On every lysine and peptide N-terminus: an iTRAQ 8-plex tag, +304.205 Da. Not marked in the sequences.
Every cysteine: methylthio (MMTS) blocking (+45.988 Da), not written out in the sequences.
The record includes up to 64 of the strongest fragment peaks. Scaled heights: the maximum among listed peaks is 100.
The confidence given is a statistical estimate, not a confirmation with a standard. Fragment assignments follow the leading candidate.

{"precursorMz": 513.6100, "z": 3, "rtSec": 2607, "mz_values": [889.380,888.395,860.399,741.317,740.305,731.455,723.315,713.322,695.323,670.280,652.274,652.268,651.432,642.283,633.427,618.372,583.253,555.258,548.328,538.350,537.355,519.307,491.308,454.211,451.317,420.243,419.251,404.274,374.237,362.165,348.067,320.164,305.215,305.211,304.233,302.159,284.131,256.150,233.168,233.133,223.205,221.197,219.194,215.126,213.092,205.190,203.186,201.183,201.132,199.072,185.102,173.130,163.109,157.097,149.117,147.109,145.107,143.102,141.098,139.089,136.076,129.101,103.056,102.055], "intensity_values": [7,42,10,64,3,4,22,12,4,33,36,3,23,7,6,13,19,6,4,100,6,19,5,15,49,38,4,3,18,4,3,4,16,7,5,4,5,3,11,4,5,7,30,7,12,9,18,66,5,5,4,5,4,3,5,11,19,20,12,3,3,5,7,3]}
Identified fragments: 102.055 = immonium E | 305.211 = whole tag | 451.317 = y1 | 454.211 = b1 | 538.350 = y2 | 555.258 = a2 | 583.253 = b2 | 633.427 = y3-H2O | 642.283 = a3 | 651.432 = y3 | 652.274 = b3-H2O | 670.280 = b3 | 713.322 = a4 | 723.315 = b4-H2O | 741.317 = b4 | 860.399 = a5 | 888.395 = b5
Suggested sequence: CESAFLSK - 0.99
Modified residues: only the fixed ones | Calculated mass: 1537.8094 Da | Matched intensity: 50% | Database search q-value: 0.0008 | Protein's organism: Homo sapiens | Observed mass: 1537.808 Da | Order not shown by the fragments: none

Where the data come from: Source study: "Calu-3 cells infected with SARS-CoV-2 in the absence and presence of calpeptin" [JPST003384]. Sample organism: Homo sapiens. The sample: strain: Calu-3; material: cells. The digestion used trypsin. For these measurements the instrument was TripleTOF 5600.